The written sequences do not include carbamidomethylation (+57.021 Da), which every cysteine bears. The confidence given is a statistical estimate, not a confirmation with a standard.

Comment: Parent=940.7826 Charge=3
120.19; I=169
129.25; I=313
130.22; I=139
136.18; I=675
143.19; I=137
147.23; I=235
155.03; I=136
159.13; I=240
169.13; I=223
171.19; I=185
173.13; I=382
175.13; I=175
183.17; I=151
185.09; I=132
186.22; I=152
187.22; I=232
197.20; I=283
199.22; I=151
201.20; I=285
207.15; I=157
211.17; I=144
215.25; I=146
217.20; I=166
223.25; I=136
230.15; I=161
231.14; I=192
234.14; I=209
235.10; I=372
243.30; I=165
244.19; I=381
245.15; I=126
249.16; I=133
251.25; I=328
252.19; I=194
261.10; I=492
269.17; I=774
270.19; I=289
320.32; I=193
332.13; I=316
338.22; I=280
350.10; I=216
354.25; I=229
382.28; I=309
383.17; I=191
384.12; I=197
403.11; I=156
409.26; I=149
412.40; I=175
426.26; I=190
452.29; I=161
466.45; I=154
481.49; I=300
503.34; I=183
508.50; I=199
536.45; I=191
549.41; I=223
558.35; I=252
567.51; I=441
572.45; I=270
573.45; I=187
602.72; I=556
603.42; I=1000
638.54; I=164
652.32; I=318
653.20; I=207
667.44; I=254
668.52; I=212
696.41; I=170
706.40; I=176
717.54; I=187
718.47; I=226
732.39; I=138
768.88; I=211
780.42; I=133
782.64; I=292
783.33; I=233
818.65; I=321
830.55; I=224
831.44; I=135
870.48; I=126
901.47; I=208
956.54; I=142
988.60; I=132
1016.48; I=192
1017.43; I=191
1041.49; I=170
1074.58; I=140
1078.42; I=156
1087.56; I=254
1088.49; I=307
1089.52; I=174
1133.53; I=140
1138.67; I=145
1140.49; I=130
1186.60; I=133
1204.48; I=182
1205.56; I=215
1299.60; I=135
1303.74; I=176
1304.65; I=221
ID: SIHPHPTM(+15.99)SEAVMEAVADAYGEVIHL (confident, 99%)
Modified residues: oxidation on M8
Formula: C123H190N32O40S2
Calculated mass: 2819.3259 Da
Mass error: +0.0 ppm
Matched intensity: 30%
Backbone bonds with an ion: 13 of 25
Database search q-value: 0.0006
Neutral mass: 2819.326 Da
Residues whose order the peaks leave open: S1-I2, P4-E10, A11-V12, M13-E14, A15-V16, G21-E22, H25-L26
What each peak is: 269.17 (y2), 382.28 (y3), 481.49 (y4), 667.44 (y6), 830.55 (y7), 901.47 (y8), 1016.48 (y9), 1087.56 (y10), 201.20 (b2), 338.22 (b3), 1133.53 (b10), 567.51 (b10++), 1303.74 (b12), 652.32 (b12++), 782.64 (b14++), 251.25 (y2-H2O), 183.17 (b2-H2O), 173.13 (a2), 602.72 (b11++ or b17+++), 1186.60 (y11 or b11-H2O), 136.18 (Imm-Y), 831.44 (y7 M+1)

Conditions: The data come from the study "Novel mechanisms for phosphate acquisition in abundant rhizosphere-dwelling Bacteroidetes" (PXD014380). Sample organism: Flavobacterium sp. 316. Experimental condition: strain: DSM2064 (UW101); treatment: phosphate deplete; dose: 50 µM KH2PO4; medium: Minimal A medium with glucose. Enzyme used for proteolysis: trypsin. The mass spectrometer used for acquisition was Orbitrap Fusion ETD. MS2 resolution: low (0.5 m/z tolerance).